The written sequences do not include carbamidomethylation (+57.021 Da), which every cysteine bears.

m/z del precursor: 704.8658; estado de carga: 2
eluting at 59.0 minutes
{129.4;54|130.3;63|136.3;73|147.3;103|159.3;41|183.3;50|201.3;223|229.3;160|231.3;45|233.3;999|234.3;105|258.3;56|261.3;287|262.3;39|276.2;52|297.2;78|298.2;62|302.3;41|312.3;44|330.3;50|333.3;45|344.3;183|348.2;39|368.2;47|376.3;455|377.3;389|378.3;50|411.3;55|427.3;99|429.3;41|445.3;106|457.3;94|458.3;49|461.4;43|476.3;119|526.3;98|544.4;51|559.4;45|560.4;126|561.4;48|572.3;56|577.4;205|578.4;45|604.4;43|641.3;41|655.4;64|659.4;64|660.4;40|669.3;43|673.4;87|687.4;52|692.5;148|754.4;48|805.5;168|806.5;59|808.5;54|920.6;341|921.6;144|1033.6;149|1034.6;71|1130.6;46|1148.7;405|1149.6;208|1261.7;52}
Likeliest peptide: FLDIDLDTVTEK (high, 99%)
Modified residues: none | Calculated mass: 1407.7133 Da | Mass error: +2.6 ppm | Share of listed intensity explained: 60% | Cleavages seen: 10 of 11 | Source protein: DUF2779 domain-containing protein (Tb11.02.4660, Q384Y7) | Residues: 277-288 | Species: Trypanosoma brucei | Neutral mass: 1407.717 Da
Identified fragments:
- y1, 147.3
- a2, 233.3
- y2-H2O, 258.3
- b2, 261.3
- y2, 276.2
- a3, 348.2
- b3, 376.3
- a4, 461.4
- y4, 476.3
- y5-H2O, 559.4
- y5-NH3, 560.4
- y5-NH3 iso1, 561.4
- y5, 577.4
- y5 iso1, 578.4
- b5, 604.4
- y6, 692.5
- y7, 805.5
- y7 iso1, 806.5
- y8, 920.6
- y8 iso1, 921.6
- y9, 1033.6
- y9 iso1, 1034.6
- y10-H2O, 1130.6
- y10, 1148.7
- y10 iso1, 1149.6
- y11, 1261.7

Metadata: This sample is of Trypanosoma brucei origin. Sample conditions: strain: procyclic form 29-13; material: mitochondrial extract; extract: streptavidin pulldown of biotinylated proteins; genotype: RESC8-TurboID, RESC14 RNAi. The protein sample was treated with trypsin for digestion. MS instrument: Orbitrap Fusion Lumos | fragmentation: HCD. MS2 resolution: low (0.5 m/z tolerance).